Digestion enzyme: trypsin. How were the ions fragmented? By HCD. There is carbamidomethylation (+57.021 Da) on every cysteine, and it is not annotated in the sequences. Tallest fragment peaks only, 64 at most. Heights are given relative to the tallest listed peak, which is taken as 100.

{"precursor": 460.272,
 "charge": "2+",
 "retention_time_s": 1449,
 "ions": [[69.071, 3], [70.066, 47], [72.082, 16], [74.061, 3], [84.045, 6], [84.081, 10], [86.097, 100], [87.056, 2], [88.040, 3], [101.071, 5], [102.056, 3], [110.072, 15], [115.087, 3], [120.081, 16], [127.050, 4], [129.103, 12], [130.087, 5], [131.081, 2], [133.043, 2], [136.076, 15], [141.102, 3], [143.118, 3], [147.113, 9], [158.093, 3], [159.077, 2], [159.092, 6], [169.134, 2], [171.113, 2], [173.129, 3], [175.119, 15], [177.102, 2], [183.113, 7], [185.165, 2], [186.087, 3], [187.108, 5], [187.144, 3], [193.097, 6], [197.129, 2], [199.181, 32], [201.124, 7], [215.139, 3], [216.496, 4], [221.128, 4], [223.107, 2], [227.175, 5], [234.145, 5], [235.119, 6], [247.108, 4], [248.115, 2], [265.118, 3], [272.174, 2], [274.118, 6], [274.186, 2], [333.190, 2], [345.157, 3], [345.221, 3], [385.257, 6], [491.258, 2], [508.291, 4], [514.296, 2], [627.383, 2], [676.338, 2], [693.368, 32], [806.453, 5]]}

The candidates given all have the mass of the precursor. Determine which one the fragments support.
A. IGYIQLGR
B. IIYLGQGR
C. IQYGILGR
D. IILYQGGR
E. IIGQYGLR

Answer: E
Totals of matched b and y ions: 4 for A, 4 for B, 3 for C, 4 for D and 6 for E.

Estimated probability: 99%
What each peak is:
84.045 immonium Q-NH3
86.097 immonium L/I
101.071 immonium Q
136.076 immonium Y
143.118 internal IG-CO
158.093 y1-NH3
171.113 internal IG
175.119 y1
186.087 internal GQ
199.181 a2
227.175 b2
345.221 y3
491.258 y4-NH3
508.291 y4
676.338 y6-NH3
693.368 y6
806.453 y7